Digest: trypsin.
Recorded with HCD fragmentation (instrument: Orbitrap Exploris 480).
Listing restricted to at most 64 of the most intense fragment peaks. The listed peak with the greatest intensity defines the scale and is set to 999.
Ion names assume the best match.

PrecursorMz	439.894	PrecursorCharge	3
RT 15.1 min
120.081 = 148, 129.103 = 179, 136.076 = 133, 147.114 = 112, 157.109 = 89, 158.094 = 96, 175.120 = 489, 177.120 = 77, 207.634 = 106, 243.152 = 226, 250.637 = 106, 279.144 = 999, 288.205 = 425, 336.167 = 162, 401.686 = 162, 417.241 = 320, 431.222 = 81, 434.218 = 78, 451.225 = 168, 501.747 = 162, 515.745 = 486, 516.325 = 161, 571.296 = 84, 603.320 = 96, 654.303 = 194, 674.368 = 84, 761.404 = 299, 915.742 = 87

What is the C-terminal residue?
Arginine, written R.

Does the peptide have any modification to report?
No modifications to list.

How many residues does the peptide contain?
Number of residues: 10.

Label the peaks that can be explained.
157.109 [b2^2], 158.094 [y1-NH3], 175.120 [y1], 279.144 [b4^2], 288.205 [y2], 336.167 [b5^2], 401.686 [b6^2], 434.218 [p-NH3^3], 451.225 [b7^2], 515.745 [b8^2], 516.325 [y4], 654.303 [b5-NH3], 761.404 [y6]

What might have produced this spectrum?
RREDNMVEIR [very strong]

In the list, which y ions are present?
y1, y2, y4 and y6.

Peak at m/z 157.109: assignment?
m/z 157.109 = b2^2; the first 2 residues (RR), charge 2+.

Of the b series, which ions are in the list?
b2, b4, b5, b6, b7 and b8.